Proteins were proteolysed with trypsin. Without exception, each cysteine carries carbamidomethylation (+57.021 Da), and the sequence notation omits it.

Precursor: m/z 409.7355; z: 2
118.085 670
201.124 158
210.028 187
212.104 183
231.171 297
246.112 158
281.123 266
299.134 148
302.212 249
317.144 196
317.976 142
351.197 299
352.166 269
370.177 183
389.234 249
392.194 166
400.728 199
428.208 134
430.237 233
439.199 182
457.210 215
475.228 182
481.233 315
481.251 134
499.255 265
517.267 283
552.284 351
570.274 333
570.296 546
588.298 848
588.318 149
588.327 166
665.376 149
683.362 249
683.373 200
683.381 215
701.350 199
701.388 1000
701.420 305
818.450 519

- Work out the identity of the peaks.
  y1 = 118.085, y2 = 231.171, y3 = 302.212, y4 = 389.234, b2 = 201.124, b5 = 430.237, b6 = 517.267, b7 = 588.298, b8 = 701.388, b6-18 = 499.255, b7-18 = 570.296, b8-18 = 683.373, p-18(2+) = 400.728, internal SSAA = 317.144

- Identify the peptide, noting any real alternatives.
  LSSAASAIV, 98%